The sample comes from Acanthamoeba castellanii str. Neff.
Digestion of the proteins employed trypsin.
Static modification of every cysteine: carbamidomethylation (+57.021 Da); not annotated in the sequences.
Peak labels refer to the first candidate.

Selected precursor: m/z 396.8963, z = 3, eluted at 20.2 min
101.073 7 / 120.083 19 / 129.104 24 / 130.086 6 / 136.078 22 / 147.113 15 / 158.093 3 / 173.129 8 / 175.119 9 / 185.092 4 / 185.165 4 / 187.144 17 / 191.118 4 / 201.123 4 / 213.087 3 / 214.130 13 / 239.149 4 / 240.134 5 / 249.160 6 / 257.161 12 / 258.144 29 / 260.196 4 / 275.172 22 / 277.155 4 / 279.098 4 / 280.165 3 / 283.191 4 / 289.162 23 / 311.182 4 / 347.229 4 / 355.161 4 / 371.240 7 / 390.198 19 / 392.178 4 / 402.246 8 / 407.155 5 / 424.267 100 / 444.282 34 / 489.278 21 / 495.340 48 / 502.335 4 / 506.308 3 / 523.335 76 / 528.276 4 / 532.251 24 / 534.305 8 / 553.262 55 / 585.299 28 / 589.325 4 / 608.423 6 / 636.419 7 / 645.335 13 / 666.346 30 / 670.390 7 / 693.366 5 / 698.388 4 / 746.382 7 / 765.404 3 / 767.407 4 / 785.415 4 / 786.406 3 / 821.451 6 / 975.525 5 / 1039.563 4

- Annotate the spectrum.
  147.11: y1, 275.17: y2, 390.20: y3, 553.26: y4, 666.35: y5, 214.13: b2, 311.18: b3, 424.27: b4, 523.34: b5, 636.42: b6, 130.09: y1-NH3, 257.16: y2-H2O, 258.14: y2-NH3, 506.31: b5-NH3, 283.19: a3, 495.34: a5, 608.42: a6, 249.16: internal-IY-CO, 277.16: internal-IY, 279.10: internal-YD, 407.16: internal-YDQ, 136.08: Imm-Y

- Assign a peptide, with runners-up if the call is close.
  RGPLVIYDQK
Confidence: 99%
Likely also present: TIRYPDPSIK, 3+, precursor 397.22. Ions: 260.20: y2, 347.23: y3, 371.24: b3, 444.28: y4, 534.31: b4, 746.38: b6, 975.53: y8